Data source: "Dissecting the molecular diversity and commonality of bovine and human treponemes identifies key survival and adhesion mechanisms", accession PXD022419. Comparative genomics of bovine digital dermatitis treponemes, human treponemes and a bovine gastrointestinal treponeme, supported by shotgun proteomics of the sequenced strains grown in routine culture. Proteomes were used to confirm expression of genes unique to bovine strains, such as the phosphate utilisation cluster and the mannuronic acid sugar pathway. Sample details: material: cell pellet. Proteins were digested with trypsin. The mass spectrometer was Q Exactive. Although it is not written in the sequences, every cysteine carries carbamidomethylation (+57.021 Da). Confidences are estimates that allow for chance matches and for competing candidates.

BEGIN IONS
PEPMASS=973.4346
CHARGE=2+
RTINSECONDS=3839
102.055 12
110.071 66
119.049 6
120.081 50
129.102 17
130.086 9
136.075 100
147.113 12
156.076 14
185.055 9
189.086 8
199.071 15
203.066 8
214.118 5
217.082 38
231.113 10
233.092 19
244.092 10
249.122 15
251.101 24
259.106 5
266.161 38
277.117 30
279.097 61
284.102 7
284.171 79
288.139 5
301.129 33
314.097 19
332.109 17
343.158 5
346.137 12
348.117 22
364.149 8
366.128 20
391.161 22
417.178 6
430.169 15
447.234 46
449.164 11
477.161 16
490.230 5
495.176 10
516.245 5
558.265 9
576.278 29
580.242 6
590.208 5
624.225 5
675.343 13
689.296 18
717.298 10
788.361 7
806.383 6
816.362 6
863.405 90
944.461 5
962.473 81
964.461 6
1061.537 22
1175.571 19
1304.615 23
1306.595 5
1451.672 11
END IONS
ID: YDSEFENVVGMVEYHK [0.99]
Elemental formula: C87H124N20O29S
Calculated monoisotopic mass: 1944.8564 Da
Intensity explained: 88%
Backbone bonds with an ion: 14 of 15
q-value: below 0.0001
Measured neutral mass: 1944.855 Da
Fragment ions: 147.113 [y1], 284.171 [y2], 447.234 [y3], 576.278 [y4], 675.343 [y5], 806.383 [y6], 863.405 [y7], 962.473 [y8], 1061.537 [y9], 1175.571 [y10], 1304.615 [y11], 279.097 [b2], 366.128 [b3], 495.176 [b4], 129.102 [y1-H2O], 130.086 [y1-NH3], 266.161 [y2-H2O], 558.265 [y4-H2O], 944.461 [y8-H2O], 348.117 [b3-H2O], 477.161 [b4-H2O], 624.225 [b5-H2O], 251.101 [a2], 185.055 [internal-DS-H2O], 189.086 [internal-SE-CO], 199.071 [internal-SE-H2O], 203.066 [internal-DS], 214.118 [internal-NV], 217.082 [internal-SE], 244.092 [internal-EN], 249.122 [internal-EF-CO], 259.106 [internal-EF-H2O], 277.117 [internal-EF], 301.129 [internal-YH], 314.097 [internal-DSE-H2O], 332.109 [internal-DSE], 343.158 [internal-ENV], 346.137 [internal-SEF-H2O], 364.149 [internal-SEF], 391.161 [internal-FEN], 417.178 [internal-GMVE], 430.169 [internal-EYH], 490.230 [internal-FENV], 102.055 [immonium E], 110.071 [immonium H], 120.081 [immonium F], 136.075 [immonium Y]